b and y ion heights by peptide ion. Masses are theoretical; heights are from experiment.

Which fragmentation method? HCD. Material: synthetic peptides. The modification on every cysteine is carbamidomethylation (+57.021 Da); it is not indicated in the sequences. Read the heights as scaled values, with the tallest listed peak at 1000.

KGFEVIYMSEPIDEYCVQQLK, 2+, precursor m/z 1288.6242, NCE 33
[
147.113; 200 (y1)
260.197; 161 (y2)
388.255; 170 (y3)
516.314; 226 (y4)
615.382; 201 (y5)
775.413; 385 (y6)
938.476; 253 (y7)
1067.519; 332 (y8)
1182.546; 186 (y9)
1392.683; 1000 (y11)
1521.725; 276 (y12)
]

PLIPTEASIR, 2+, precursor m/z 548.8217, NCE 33
[
175.119; 48 (y1)
211.144; 640 (b2)
288.203; 7 (y2)
324.228; 63 (b3)
375.235; 6 (y3)
387.211; 89 (y7++)
421.281; 2 (b4)
443.753; 18 (y8++)
446.272; 46 (y4)
575.315; 30 (y5)
676.362; 48 (y6)
722.408; 2 (b7)
773.415; 1000 (y7)
886.499; 169 (y8)
999.583; 50 (y9)
]

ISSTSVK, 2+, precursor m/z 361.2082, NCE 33
[
147.113; 715 (y1)
201.123; 1000 (b2)
246.181; 345 (y2)
333.213; 586 (y3)
]

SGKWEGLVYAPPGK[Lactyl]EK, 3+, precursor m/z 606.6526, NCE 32
[
137.081; 129 (b3++)
145.061; 51 (b2)
147.113; 302 (y1)
273.156; 51 (b3)
315.676; 39 (y5++)
364.203; 669 (y6++)
379.695; 38 (b7++)
399.721; 8 (y7++)
429.229; 37 (b8++)
459.235; 78 (b4)
476.271; 68 (y3)
510.761; 15 (b9++)
530.787; 12 (y9++)
533.293; 22 (y4)
546.280; 57 (b10++)
630.346; 433 (y5)
645.299; 44 (b6)
727.398; 1000 (y6)
758.383; 378 (b7)
771.901; 19 (b14++)
798.436; 84 (y7)
857.452; 415 (b8)
961.499; 139 (y8)
1020.515; 53 (b9)
1091.552; 5 (b10)
]

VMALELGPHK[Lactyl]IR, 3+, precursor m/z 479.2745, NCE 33
[
175.119; 344 (y1)
231.116; 274 (b2)
288.203; 206 (y2)
302.153; 81 (b3)
313.193; 54 (y4++)
361.719; 264 (y5++)
390.230; 219 (y6++)
446.772; 244 (y7++)
488.319; 218 (y3)
511.293; 144 (y8++)
567.835; 135 (y9++)
603.354; 144 (y10++)
625.378; 100 (y4)
668.874; 72 (y11++)
722.431; 536 (y5)
779.452; 1000 (y6)
892.536; 504 (y7)
1021.579; 510 (y8)
1134.663; 63 (y9)
]

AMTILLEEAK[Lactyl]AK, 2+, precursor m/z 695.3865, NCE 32
[
147.113; 225 (y1)
203.085; 598 (b2)
218.150; 174 (y2)
304.133; 568 (b3)
374.198; 38 (y6++)
417.217; 312 (b4)
418.266; 365 (y3)
487.282; 118 (y8++)
489.303; 387 (y4)
618.346; 285 (y5)
622.334; 15 (b11++)
643.385; 13 (b6)
747.388; 706 (y6)
860.472; 1000 (y7)
973.556; 818 (y8)
1086.641; 125 (y9)
1187.688; 213 (y10)
1318.729; 12 (y11)
]

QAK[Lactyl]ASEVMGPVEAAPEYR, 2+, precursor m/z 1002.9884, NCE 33
[
175.119; 165 (y1)
338.182; 349 (y2)
467.225; 28 (y3)
564.278; 1000 (y4)
635.315; 366 (y5)
706.352; 321 (y6)
835.394; 259 (y7)
1031.516; 308 (y9)
1088.537; 720 (y10)
]

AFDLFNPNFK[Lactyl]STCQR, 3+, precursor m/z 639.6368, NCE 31
[
175.119; 651 (y1)
219.113; 587 (b2)
303.178; 232 (y2)
334.140; 1000 (b3)
447.224; 92 (b4)
463.208; 94 (y3)
499.740; 99 (y7++)
594.292; 120 (b5)
735.843; 69 (y11++)
807.867; 102 (b13++)
1066.499; 31 (b9)
1353.647; 41 (b11)
]

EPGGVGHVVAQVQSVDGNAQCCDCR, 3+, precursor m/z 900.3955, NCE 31
[
175.119; 591 (y1)
227.103; 157 (b2)
284.124; 36 (b3)
335.150; 832 (y2)
341.146; 97 (b4)
367.185; 281 (b8++)
416.719; 72 (b9++)
440.214; 240 (b5)
450.177; 259 (y3)
485.170; 139 (y7++)
516.267; 788 (b11++)
565.801; 118 (b12++)
610.207; 266 (y4)
629.831; 27 (b13++)
634.294; 282 (b7)
677.750; 56 (y11++)
733.363; 224 (b8)
770.238; 1000 (y5)
785.296; 51 (y13++)
832.431; 69 (b9)
865.926; 167 (b18++)
898.296; 670 (y6)
903.468; 153 (b10)
969.334; 489 (y7)
1031.527; 327 (b11)
1083.376; 265 (y8)
1130.595; 415 (b12)
1140.398; 707 (y9)
1255.425; 695 (y10)
1258.654; 120 (b13)
1354.493; 94 (y11)
1441.525; 333 (y12)
1444.754; 62 (b15)
1559.781; 49 (b16)
1569.584; 51 (y13)
1796.711; 18 (y15)
]

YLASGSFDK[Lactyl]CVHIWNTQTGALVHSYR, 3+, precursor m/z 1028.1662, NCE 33
[
175.119; 333 (y1)
277.155; 1000 (b2)
338.182; 77 (y2)
348.192; 278 (b3)
425.214; 226 (y3)
562.273; 377 (y4)
661.342; 217 (y5)
774.426; 112 (y6)
845.463; 81 (y7)
891.955; 109 (y15++)
902.484; 375 (y8)
1003.532; 461 (y9)
1131.591; 189 (y10)
1232.638; 205 (y11)
1324.637; 126 (y22++)
1346.681; 377 (y12)
1532.760; 730 (y13)
1645.844; 295 (y14)
1782.903; 147 (y15)
]

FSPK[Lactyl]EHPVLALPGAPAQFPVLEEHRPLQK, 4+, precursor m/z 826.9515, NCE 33
[
147.113; 134 (y1)
235.108; 231 (b2)
275.171; 28 (y2)
303.175; 20 (y7+++)
485.308; 140 (y4)
497.753; 33 (b8++)
518.780; 31 (y8++)
554.295; 39 (b9++)
575.322; 49 (y9++)
589.814; 77 (b10++)
596.997; 176 (y15+++)
620.676; 58 (y16+++)
641.409; 74 (y5)
661.319; 23 (b5)
672.034; 260 (y18+++)
673.383; 245 (y11++)
746.917; 163 (y12++)
778.468; 142 (y6)
798.378; 174 (b6)
810.946; 101 (y13++)
846.465; 115 (y14++)
894.991; 798 (y15++)
907.511; 107 (y7)
959.021; 142 (y17++)
994.499; 68 (b8)
1007.547; 1000 (y18++)
1024.233; 64 (y27+++)
1036.553; 157 (y8)
1064.089; 36 (y19++)
1107.583; 116 (b9)
1149.637; 157 (y9)
1178.620; 387 (b10)
1199.644; 34 (b22++)
1248.706; 73 (y10)
1254.210; 41 (y23++)
1291.704; 335 (b11)
1345.759; 870 (y11)
1492.827; 161 (y12)
1516.816; 57 (b14)
1620.886; 42 (y13)
1788.976; 39 (y15)
]